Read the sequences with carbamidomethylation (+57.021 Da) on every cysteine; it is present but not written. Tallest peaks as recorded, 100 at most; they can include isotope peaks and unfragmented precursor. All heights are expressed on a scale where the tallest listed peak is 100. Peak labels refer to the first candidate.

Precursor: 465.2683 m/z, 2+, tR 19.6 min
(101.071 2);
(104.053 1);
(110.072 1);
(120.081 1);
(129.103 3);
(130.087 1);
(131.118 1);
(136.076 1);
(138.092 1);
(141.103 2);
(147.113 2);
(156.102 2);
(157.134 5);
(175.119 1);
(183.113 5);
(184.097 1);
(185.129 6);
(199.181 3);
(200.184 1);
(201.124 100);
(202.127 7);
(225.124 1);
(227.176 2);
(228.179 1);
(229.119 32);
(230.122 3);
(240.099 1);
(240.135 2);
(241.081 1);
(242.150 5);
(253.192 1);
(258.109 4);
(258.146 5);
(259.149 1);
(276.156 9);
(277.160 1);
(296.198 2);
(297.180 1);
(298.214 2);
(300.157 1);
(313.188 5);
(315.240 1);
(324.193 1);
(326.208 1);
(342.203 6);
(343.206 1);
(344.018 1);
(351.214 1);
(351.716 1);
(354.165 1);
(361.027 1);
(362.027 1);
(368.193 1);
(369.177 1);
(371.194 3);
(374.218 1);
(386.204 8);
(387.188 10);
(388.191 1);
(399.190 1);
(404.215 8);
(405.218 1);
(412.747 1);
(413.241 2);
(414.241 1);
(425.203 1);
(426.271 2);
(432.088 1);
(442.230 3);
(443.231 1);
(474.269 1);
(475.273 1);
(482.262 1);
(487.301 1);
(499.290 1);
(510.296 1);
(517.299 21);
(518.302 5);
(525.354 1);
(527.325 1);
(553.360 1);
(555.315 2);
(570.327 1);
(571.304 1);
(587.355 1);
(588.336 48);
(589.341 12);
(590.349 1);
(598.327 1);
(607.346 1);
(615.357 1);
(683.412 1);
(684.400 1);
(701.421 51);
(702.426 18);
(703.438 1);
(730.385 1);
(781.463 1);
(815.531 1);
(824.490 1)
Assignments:
ion	m/z
Q immonium	101.071
y1-H2O	129.103
y1-NH3	130.087
y1	147.113
internal LA-CO	157.134
internal LA	185.129
internal LL-CO	199.181
internal LL-CO isotope	200.184
a2	201.124
a2 isotope	202.127
internal LL	227.176
b2	229.119
b2 isotope	230.122
internal QE-H2O	240.099
internal LQ	242.150
internal QE	258.109
y2-H2O	258.146
y2-H2O isotope	259.149
y2	276.156
y2 isotope	277.160
internal LLA	298.214
internal ALQ	313.188
b3-H2O	324.193
b3	342.203
b3 isotope	343.206
y6++	351.214
y6++ isotope	351.716
internal LQE	371.194
y3-H2O	386.204
y3-NH3	387.188
y3-NH3 isotope	388.191
y3	404.215
y3 isotope	405.218
b4	413.241
b4 isotope	414.241
internal LALQ	426.271
internal ALQE	442.230
internal ALQE isotope	443.231
y4-H2O	499.290
y4	517.299
y4 isotope	518.302
y5-H2O	570.327
y5-NH3	571.304
y5	588.336
y5 isotope	589.341
y5 2nd isotope	590.349
y6-H2O	683.412
y6-NH3	684.400
y6	701.421
y6 isotope	702.426
Proposed peptide: DLLALQEK
Confidence in the match: firm
Runners-up: none found
Mods: none
Elemental formula: C41H72N10O14
Mass error: -1.0 ppm
Share of listed intensity explained: 89%
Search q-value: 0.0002
Source protein: Chromosomal replication initiator protein DnaA (dnaA, Q9KVX6)
Location: 365-372
Precursor neutral mass: 928.522 Da

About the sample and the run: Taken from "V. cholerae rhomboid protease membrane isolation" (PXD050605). Organism: Vibrio cholerae O1 biovar El Tor str. N16961. Recorded for this sample: strain: N16961; material: membrane fraction; fraction: gel band 10. Proteolysis: trypsin. Instrument used: Orbitrap Fusion Lumos.